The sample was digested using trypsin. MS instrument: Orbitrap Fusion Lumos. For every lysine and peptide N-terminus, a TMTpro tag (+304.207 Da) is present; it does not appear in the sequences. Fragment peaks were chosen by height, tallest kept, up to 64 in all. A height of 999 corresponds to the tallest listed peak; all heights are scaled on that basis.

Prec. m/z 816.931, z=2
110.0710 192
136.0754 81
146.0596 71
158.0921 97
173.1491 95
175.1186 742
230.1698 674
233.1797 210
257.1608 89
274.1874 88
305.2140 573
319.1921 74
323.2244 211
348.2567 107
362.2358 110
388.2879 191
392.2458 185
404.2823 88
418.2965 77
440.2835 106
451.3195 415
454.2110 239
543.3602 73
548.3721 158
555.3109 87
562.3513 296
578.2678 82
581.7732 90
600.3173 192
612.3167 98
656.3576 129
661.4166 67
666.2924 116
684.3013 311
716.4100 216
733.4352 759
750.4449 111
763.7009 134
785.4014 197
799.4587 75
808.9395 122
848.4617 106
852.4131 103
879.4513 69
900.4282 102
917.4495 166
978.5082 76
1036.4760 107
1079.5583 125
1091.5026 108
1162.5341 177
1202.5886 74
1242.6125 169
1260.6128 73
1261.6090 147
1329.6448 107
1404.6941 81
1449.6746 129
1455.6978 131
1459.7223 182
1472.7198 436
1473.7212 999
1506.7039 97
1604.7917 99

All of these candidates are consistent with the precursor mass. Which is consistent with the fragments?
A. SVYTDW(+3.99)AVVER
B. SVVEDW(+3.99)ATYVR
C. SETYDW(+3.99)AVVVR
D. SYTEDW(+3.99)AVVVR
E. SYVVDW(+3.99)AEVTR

D, sequence SYTEDW(+3.99)AVVVR. Matches among the b and y ions: 2 for A, 3 for B, 9 for C, 11 for D and 3 for E.

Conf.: 0.90
Annotation: imm(Y) = 136.0754, y1-NH3 = 158.0921, y1 = 175.1186, y2-NH3 = 257.1608, y2 = 274.1874, intact tag = 305.2140, b1 = 392.2458, y5 = 543.3602, b2 = 555.3109, b3 = 656.3576, y6-NH3 = 716.4100, y6 = 733.4352, b4 = 785.4014, y7 = 848.4617, b5 = 900.4282, b8 = 1260.6128